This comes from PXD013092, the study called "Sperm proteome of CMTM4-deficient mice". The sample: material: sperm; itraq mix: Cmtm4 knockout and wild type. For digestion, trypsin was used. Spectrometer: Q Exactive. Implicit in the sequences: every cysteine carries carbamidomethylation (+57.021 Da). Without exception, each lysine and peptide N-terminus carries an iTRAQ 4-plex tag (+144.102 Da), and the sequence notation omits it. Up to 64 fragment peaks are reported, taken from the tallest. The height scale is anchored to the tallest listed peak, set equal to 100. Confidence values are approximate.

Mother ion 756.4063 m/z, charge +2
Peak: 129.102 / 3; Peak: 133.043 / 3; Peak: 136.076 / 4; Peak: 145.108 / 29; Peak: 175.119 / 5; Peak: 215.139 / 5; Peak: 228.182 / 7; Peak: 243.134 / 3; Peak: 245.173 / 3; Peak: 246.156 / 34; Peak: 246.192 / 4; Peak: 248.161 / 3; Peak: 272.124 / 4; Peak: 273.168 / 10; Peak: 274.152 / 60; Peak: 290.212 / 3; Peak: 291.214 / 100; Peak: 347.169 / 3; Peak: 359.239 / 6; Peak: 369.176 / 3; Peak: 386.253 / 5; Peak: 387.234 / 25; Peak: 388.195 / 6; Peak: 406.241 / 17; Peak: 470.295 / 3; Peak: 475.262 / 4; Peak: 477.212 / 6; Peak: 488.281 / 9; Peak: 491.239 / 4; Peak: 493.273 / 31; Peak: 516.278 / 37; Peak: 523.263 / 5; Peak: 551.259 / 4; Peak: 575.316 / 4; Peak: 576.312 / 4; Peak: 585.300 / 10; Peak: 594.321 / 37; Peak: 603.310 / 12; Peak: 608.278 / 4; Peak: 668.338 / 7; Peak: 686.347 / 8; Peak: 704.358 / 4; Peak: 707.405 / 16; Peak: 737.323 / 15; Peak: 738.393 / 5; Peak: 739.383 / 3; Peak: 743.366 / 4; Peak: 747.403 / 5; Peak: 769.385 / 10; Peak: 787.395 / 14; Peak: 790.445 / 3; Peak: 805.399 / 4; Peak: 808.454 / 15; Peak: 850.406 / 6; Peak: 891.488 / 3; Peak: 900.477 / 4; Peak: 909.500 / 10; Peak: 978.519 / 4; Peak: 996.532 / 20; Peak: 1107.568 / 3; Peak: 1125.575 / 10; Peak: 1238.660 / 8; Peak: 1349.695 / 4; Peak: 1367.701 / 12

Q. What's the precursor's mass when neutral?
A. Neutral mass: 1510.798 Da; formula: (m/z − 1.00728) × 2.

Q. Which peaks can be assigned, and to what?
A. 291.214 (y1), 406.241 (y2), 493.273 (y3), 594.321 (y4), 707.405 (y5), 808.454 (y6), 909.500 (y7), 996.532 (y8), 1125.575 (y9), 1238.660 (y10), 274.152 (b1), 387.234 (b2), 516.278 (b3), 603.310 (b4), 704.358 (b5), 805.399 (b6), 475.262 (y3-H2O), 576.312 (y4-H2O), 790.445 (y6-H2O), 891.488 (y7-H2O), 978.519 (y8-H2O), 1107.568 (y9-H2O), 585.300 (b4-H2O), 686.347 (b5-H2O), 787.395 (b6-H2O), 900.477 (b7-H2O), 246.156 (a1), 359.239 (a2), 488.281 (a3), 575.316 (a4), 747.403 (parent-H2O++), 215.139 (internal TL), 243.134 (internal LE), 145.108 (intact tag)

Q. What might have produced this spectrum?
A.
* ELESTTLTSDK (99%)

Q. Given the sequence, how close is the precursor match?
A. Calculated m/z 756.4058 implies an error of +0.7 ppm.

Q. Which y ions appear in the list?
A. y1, y2, y3, y4, y5, y6, y7, y8, y9 and y10.

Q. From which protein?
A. Fibrous sheath CABYR-binding protein (Fscb, A1EGX6), residues 1029 to 1039.